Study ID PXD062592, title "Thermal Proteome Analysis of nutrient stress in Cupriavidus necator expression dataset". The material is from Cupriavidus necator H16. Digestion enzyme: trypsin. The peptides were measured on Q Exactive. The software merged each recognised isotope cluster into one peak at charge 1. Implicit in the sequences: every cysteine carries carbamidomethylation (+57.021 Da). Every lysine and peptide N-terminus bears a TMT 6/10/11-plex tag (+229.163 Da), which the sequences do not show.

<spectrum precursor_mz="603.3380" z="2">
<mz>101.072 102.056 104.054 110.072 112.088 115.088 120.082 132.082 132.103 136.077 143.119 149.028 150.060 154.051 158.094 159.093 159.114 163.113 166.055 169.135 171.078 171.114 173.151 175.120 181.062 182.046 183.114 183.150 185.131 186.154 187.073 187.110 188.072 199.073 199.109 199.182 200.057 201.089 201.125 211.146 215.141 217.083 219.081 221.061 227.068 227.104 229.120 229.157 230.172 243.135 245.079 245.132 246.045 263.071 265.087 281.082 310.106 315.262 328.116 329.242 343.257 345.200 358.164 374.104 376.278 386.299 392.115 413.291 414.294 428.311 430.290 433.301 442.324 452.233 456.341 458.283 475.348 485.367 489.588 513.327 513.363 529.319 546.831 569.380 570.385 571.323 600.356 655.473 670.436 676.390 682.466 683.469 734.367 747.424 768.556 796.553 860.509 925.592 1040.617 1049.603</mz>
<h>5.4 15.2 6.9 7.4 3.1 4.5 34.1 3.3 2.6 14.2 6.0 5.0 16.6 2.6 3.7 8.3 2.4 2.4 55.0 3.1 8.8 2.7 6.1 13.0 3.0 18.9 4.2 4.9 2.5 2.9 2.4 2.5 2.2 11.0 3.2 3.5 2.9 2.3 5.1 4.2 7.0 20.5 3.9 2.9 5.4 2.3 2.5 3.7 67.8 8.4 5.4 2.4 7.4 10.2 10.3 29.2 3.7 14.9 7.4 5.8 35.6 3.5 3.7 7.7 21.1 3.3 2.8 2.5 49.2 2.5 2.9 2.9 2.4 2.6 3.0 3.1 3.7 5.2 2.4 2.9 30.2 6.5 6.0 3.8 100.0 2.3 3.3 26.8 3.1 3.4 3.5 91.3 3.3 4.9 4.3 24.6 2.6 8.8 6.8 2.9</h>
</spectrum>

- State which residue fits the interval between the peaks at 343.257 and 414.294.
  Subtraction gives 71.037, which matches the residue mass of alanine (A) (71.037).

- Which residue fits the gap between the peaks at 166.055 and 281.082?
  The separation is 115.027, consistent with aspartate (D) at residue mass 115.027.

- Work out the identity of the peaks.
  166.055  y1
281.082  y2
343.257  b1
414.294  b2
513.363  b3
570.385  b4
683.469  b5
796.553  b6
925.592  b7
1040.617  b8
217.083  y2-CH4SO
263.071  y2-H2O
392.115  y3-H2O
315.262  a1
386.299  a2
485.367  a3
655.473  a5
768.556  a6
143.119  int. AV-CO
171.114  int. AV
215.141  int. LE-CO
227.068  int. ED-H2O
243.135  int. LE
245.079  int. ED
358.164  int. LED
102.056  E immonium
104.054  M immonium
230.172  tag ion

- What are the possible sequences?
  IAVGLLEDM(+15.99)
Conf.: firm
Alternatives: nothing close

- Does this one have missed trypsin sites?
  No site was missed.

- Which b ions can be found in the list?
  b1, b2, b3, b4, b5, b6, b7 and b8.